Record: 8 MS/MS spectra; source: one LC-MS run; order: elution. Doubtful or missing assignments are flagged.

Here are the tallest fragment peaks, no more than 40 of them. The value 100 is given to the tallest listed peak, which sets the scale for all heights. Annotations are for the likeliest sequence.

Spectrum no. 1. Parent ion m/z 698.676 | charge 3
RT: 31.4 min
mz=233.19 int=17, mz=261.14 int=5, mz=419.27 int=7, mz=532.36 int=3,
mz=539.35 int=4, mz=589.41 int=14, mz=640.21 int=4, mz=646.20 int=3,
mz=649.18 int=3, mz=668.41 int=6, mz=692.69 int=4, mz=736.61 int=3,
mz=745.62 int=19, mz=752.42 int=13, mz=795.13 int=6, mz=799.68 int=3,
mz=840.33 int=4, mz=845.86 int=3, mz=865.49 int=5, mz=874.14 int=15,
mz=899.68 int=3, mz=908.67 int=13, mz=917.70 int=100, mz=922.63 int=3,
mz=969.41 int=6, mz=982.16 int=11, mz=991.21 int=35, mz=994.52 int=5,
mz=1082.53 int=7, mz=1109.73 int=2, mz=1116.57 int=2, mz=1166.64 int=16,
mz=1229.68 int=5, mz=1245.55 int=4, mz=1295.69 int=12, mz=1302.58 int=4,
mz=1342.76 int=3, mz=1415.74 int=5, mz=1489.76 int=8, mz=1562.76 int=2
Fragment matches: 419.27 -> y(4), 532.36 -> y(5) +I, 589.41 -> y(6) +G, 752.42 -> y(7) +Y, 865.49 -> y(8) +L, 994.52 -> y(9) +E, 1109.73 -> y(10) +D, 1166.64 -> y(11) +G, 1295.69 -> y(12) +E, 1489.76 -> y(13) +H[Carbamidomethyl], 745.62 -> y(13)^2, 795.13 -> y(14)^2 +V, 874.14 -> y(16)^2 +GT, 917.70 -> y(17)^2 +S, 991.21 -> y(18)^2 +F, 261.14 -> b(2) +LF, 1229.68 -> b(11), 1342.76 -> b(12) +L, 1562.76 -> b(14) +YG, 908.67 -> y(17)-18^2, 982.16 -> y(18)-18^2, 1082.53 -> b(10)-18, 233.19 -> a(2), 692.69 -> precursor-18^3
First choice: LFSGTVH[Carbamidomethyl]EGDELYGIGSQK - 0.65 / LFSGTVHE[Carbamidomethyl]GDELYGIGSQK - 0.05 / another sequence or form - 0.30
The site of the modification is ambiguous.

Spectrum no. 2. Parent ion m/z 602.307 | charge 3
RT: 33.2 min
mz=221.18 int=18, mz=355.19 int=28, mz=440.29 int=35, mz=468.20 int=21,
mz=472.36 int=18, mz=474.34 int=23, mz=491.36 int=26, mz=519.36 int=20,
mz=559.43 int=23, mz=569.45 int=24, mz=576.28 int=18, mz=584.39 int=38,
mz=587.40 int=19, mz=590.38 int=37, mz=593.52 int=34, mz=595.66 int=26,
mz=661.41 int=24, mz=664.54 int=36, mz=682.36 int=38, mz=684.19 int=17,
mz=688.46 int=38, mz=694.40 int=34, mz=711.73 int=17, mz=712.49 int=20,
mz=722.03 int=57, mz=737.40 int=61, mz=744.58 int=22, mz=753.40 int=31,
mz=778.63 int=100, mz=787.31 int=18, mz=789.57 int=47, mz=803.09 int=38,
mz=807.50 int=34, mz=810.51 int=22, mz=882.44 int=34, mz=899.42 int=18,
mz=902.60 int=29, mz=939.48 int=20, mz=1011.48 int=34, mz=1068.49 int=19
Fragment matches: 519.36 -> y(4), 682.36 -> y(5) +Y, 753.40 -> y(6) +A, 882.44 -> y(7) +E, 1068.49 -> y(8) +E[Carbamidomethyl], 584.39 -> y(9)^2 +V, 711.73 -> y(12)^2 +PGT, 737.40 -> b(8)
First choice: VVLAPGTVE[Carbamidomethyl]EAYEQSR - 0.15 / VVLAPGTVEE[Carbamidomethyl]AYEQSR - 0.15 / [Carbamidomethyl]-VVLAPGTVEEAYEQSR - 0.05 / another sequence or form - 0.65
The site of the modification is ambiguous.

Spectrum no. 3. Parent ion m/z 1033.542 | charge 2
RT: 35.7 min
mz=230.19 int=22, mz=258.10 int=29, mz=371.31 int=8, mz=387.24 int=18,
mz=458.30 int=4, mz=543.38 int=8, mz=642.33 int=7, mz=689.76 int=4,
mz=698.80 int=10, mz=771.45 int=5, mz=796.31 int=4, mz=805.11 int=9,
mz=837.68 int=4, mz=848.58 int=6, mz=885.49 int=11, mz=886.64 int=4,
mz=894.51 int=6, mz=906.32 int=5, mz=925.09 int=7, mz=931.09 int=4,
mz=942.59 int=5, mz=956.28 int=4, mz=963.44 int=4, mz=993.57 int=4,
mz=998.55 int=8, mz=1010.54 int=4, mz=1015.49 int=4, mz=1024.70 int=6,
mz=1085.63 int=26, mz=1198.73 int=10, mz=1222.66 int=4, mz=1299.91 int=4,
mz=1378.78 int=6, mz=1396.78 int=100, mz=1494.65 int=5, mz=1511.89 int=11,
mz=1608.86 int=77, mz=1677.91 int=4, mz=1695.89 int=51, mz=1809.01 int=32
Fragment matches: 387.24 -> y(3) +PDR, 543.38 -> y(5) +GV, 771.45 -> y(7) +EV, 885.49 -> y(8) +N, 998.55 -> y(9) +L, 1085.63 -> y(10) +S, 1198.73 -> y(11) +L, 1299.91 -> y(12) +T, 1396.78 -> y(13) +P, 698.80 -> y(13)^2, 1511.89 -> y(14) +D, 1608.86 -> y(15) +P, 805.11 -> y(15)^2, 1695.89 -> y(16) +S, 848.58 -> y(16)^2, 1809.01 -> y(17) +I, 258.10 -> b(2) +[Carbamidomethyl]-TV, 371.31 -> b(3) +I, 458.30 -> b(4) +S, 1378.78 -> y(13)-18, 1494.65 -> y(14)-17, 1677.91 -> y(16)-18, 963.44 -> b(9)-18, 230.19 -> a(2), 1024.70 -> precursor-18^2, 886.64 -> y(8) 13C
First choice: [Carbamidomethyl]-TVISPDPTLSLNEVGVPDR - 0.60 / another sequence or form - 0.40

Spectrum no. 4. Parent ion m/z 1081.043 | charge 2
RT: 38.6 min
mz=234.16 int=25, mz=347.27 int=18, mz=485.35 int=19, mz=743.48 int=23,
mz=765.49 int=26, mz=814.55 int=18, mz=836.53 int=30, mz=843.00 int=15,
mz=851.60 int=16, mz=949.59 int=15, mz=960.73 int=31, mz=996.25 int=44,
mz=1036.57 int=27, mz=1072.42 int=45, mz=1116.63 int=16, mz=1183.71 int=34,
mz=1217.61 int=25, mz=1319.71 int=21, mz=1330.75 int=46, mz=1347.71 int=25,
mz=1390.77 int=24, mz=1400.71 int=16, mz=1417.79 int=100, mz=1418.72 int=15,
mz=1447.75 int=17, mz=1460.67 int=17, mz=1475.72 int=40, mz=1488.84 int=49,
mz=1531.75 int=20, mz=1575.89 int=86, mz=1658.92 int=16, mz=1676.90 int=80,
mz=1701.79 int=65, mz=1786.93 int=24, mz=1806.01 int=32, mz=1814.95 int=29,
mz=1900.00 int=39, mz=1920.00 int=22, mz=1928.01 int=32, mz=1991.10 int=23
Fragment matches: no assignments
First choice: no reliable match

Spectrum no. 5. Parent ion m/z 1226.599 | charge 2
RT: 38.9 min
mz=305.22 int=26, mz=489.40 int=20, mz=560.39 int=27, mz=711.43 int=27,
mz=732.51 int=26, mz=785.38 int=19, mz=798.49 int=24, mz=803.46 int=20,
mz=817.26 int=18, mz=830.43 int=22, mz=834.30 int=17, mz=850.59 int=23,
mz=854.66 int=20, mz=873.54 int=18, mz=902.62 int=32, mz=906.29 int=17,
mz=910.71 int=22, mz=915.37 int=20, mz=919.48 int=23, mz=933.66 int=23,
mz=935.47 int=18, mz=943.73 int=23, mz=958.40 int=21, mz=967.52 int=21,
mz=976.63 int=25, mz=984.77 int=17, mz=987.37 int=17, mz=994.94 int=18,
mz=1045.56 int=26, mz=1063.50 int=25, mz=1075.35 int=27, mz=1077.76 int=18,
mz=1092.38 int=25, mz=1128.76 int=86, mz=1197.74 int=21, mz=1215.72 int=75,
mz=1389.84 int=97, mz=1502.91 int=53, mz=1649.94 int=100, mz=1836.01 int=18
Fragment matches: no assignments
First choice: no reliable match

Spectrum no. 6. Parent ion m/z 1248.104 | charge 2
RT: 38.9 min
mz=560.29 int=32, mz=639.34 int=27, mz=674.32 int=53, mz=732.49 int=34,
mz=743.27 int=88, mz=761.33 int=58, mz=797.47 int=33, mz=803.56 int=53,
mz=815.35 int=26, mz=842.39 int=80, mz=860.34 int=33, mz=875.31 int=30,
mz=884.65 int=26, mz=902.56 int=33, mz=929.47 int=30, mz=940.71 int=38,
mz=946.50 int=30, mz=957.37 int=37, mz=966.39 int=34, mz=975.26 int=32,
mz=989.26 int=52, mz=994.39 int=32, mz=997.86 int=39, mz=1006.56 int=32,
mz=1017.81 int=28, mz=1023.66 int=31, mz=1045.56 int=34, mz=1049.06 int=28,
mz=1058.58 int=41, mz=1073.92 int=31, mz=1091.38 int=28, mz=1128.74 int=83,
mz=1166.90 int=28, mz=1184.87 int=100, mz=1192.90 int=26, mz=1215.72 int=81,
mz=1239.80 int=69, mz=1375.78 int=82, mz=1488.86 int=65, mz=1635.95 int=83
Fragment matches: 560.29 -> y(6), 732.49 -> y(8) +TA, 803.56 -> y(9) +A, 902.56 -> y(10) +V, 1128.74 -> y(12) +PE, 1215.72 -> y(13) +S, 1375.78 -> y(14) +C[Carbamidomethyl], 1488.86 -> y(15) +L, 1635.95 -> y(16) +F, 1091.38 -> y(21)^2, 674.32 -> b(6), 761.33 -> b(7) +S, 860.34 -> b(8) +V, 884.65 -> y(10)-18, 1017.81 -> y(20)-18^2, 743.27 -> b(7)-18, 842.39 -> b(8)-18
First choice: [Carbamidomethyl]-SGIEDDSVFLC[Carbamidomethyl]SPEVATAAAITGK - 0.40 / SGIEDD[Carbamidomethyl]SVFLC[Carbamidomethyl]SPEVATAAAITGK - 0.10 / SGIED[Carbamidomethyl]DSVFLC[Carbamidomethyl]SPEVATAAAITGK - 0.10 / SGIE[Carbamidomethyl]DDSVFLC[Carbamidomethyl]SPEVATAAAITGK - 0.10 / another sequence or form - 0.30
The site of the modification is ambiguous.

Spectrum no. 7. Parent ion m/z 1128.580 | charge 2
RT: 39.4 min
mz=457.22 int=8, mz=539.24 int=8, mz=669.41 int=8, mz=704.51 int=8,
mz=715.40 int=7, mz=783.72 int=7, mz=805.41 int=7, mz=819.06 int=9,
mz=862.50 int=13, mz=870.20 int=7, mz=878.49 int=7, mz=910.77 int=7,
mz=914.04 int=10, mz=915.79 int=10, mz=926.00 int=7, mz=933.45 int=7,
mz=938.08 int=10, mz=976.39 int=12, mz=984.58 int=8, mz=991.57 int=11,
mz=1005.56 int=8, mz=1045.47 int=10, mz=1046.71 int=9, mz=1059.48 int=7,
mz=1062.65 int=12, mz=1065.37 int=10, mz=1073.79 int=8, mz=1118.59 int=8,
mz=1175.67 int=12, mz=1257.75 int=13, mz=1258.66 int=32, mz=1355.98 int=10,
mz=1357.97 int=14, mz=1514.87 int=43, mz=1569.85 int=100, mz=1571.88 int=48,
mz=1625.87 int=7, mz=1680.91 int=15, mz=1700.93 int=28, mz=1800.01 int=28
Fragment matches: no assignments
First choice: unidentified

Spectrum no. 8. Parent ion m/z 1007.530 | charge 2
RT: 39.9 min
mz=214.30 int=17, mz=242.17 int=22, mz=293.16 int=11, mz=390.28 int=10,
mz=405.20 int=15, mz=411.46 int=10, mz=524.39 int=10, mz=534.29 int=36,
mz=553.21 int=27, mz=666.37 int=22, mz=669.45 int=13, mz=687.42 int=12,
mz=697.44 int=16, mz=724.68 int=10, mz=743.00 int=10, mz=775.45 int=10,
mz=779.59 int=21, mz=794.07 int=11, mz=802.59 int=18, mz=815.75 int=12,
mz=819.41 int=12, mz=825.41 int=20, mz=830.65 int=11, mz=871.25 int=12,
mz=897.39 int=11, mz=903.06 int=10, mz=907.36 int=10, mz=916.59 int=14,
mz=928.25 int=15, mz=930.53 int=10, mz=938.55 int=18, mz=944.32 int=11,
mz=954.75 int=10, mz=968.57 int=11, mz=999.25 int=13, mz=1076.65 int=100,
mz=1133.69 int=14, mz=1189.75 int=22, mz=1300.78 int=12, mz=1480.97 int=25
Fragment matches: 390.28 -> y(3) +DQK, 553.21 -> y(4) +Y, 666.37 -> y(5) +L, 779.59 -> y(6) +L, 1076.65 -> y(9) +PSI, 1189.75 -> y(10) +I, 1480.97 -> y(12) +YQ, 242.17 -> b(2) +[Carbamidomethyl]-LA, 405.20 -> b(3) +Y, 534.29 -> b(4) +E, 697.44 -> b(5) +Y, 825.41 -> b(6) +Q, 938.55 -> b(7) +I, 1300.78 -> y(11)-17, 214.30 -> a(2), 669.45 -> a(5)
First choice: [Carbamidomethyl]-LAYEYQIPSILLYDQK - 0.75 / another sequence or form - 0.25

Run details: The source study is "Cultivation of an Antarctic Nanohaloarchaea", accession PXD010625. Sample conditions: run type: fraction series; organism: Candidatus Nanohaloarchaeum antarcticus with Halorubrum lacusprofundi (enrichment co-culture); material: cells (whole cell protein extract); extract: SDS-PAGE gel slice, in-gel trypsin digest; fraction: gel slice 95-175 kDa. Protease for the digest: trypsin. Spectra from Orbitrap Fusion Lumos. Low-resolution MS/MS; allow 0.5 m/z on fragment masses.